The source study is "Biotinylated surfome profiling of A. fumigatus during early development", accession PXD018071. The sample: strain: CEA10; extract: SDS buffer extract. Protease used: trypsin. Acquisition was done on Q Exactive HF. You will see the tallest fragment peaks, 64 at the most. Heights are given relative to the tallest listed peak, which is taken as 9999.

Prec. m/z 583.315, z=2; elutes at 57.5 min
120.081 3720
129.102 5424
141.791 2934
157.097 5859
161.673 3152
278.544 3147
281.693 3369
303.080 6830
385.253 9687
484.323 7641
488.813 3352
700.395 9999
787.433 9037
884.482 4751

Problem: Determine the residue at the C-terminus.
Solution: R, arginine.

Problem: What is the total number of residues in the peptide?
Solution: Peptide length = 11 residues.

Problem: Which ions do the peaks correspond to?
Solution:
- 385.253: y3
- 484.323: y4
- 700.395: y6
- 787.433: y7
- 884.482: y8

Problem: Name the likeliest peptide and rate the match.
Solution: {"(pyro)-QGLPSSEVPIR": "99%"}

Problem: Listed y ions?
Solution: y3, y4, y6, y7 and y8.

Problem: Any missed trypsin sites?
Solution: Missed sites: 0.